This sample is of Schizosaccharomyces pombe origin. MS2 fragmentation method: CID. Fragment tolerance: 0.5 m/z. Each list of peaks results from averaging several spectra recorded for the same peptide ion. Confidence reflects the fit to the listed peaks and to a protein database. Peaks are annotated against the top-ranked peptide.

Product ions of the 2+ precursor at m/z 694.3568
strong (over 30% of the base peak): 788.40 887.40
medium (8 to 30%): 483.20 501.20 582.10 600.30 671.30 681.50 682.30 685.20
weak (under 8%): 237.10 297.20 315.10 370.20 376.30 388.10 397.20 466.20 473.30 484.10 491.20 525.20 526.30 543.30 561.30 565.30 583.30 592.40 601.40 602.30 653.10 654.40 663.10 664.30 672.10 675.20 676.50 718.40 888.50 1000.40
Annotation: 376.30 y3 +TQK, 491.20 y4 +D, 788.40 y7 +VPT, 887.40 y8 +V, 388.10 b4, 501.20 b5 +I, 600.30 b6 +V, 671.30 y6-18, 370.20 b4-18, 483.20 b5-18, 682.30 b7-17, 685.20 parent-18^2+, 888.50 y8 isotope
Peptide: ADNSIVVPTDTQK
Estimated confidence: 99%
PTMs: none
Elemental formula: C58H98N16O23
Protein: Uricase (SPCC1223.09, O74409)
Position in protein: 53-65
Protein's organism: Schizosaccharomyces pombe
Order not fixed by the main ion series: A1-S4, V7-T9, T11-K13